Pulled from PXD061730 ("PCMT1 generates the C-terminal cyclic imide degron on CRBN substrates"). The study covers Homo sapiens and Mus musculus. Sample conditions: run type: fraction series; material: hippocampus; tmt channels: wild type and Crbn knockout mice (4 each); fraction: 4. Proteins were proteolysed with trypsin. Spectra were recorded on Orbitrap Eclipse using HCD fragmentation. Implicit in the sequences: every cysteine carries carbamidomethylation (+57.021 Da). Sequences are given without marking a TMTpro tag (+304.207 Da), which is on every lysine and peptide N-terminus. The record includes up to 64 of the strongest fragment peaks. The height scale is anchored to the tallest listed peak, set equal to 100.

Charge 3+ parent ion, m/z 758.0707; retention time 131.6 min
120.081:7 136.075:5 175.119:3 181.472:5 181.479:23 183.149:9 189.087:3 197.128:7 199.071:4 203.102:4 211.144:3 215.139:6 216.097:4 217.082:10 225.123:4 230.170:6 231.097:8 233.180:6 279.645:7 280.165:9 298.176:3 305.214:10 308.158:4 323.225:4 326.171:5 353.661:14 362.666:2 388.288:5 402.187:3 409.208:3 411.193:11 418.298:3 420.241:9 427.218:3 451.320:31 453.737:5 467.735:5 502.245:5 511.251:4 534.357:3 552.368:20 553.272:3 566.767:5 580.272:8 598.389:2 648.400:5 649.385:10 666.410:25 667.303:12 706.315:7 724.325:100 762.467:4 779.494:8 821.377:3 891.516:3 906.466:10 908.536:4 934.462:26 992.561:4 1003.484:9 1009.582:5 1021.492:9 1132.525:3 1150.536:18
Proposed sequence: DCSGPLSELTELNTK, 99%
PTMs: only the fixed ones
Formula: C84[13C]14H164N20[15N]4O34S
Monoisotopic mass: 2271.1914 Da
Share of listed intensity explained: 74%
Bond coverage: 14 of 14
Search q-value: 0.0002
From protein: Vesicle transport protein SEC20 (Bnip1, Q6QD59)
Protein positions: 32-46
Protein's organism: Mus musculus
Precursor neutral mass: 2271.190 Da
Annotated peaks:
mz,ion
451.320,y1
552.368,y2
666.410,y3
779.494,y4
908.536,y5
1009.582,y6
420.241,b1
580.272,b2
667.303,b3
724.325,b4
821.377,b5
934.462,b6
1021.492,b7
1150.536,b8
534.357,y2-H2O
648.400,y3-H2O
649.385,y3-NH3
762.467,y4-NH3
891.516,y5-NH3
992.561,y6-NH3
706.315,b4-H2O
1003.484,b7-H2O
1132.525,b8-H2O
906.466,a6
183.149,internal PL-CO
189.087,internal SE-CO
197.128,internal LT-H2O
199.071,internal SE-H2O
203.102,internal TE-CO
211.144,internal PL
215.139,internal LT
216.097,internal NT
217.082,internal SE
231.097,internal TE
280.165,internal PLS-H2O
298.176,internal PLS
427.218,internal PLSE
305.214,whole tag